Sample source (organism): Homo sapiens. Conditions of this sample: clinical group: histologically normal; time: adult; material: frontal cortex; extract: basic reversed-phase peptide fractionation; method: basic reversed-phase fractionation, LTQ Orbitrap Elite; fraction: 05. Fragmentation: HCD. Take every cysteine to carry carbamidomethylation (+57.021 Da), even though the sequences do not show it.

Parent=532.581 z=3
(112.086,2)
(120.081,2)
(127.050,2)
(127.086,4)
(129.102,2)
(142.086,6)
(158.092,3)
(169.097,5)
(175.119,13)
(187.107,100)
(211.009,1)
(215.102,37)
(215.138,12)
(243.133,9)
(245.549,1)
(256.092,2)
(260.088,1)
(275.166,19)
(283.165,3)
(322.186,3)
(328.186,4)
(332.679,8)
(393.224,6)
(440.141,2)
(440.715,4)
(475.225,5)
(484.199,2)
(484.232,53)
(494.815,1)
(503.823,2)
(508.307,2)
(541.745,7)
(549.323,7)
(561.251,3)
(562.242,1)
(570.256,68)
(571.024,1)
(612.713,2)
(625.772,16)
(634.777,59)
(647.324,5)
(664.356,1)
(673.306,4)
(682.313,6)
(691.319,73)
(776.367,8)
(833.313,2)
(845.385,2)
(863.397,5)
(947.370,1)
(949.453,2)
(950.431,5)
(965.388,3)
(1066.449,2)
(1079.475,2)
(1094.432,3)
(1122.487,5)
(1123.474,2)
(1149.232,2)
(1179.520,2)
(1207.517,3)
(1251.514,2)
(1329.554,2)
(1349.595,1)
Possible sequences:
1) DVLEGDSSEDRAFR - very high
PTMs: none
Theoretical neutral mass: 1594.7223 Da
Matched intensity: 89%
Bonds covered: 11 of 13
Organism: Homo sapiens
Measured neutral mass: 1594.721 Da
Fragment assignments: {"175.12": "y1", "322.19": "y2", "393.22": "y3", "549.32": "y4", "275.17": "y4 2+", "664.36": "y5", "332.68": "y5 2+", "440.72": "y7 2+", "484.23": "y8 2+", "541.75": "y9 2+", "570.26": "y10 2+", "634.78": "y11 2+", "691.32": "y12 2+", "215.10": "b2", "328.19": "b3", "158.09": "y1-NH3", "647.32": "y5-NH3", "776.37": "y6-NH3", "863.40": "y7-NH3", "949.45": "y8-H2O", "950.43": "y8-NH3", "475.23": "y8-H2O 2+", "1122.49": "y10-NH3", "561.25": "y10-H2O 2+", "1251.51": "y11-NH3", "625.77": "y11-H2O 2+", "682.31": "y12-H2O 2+", "187.11": "a2", "215.14": "internal-LE-CO", "243.13": "internal-LE", "260.09": "internal-GDS", "112.09": "Imm-R-NH3", "120.08": "Imm-F"}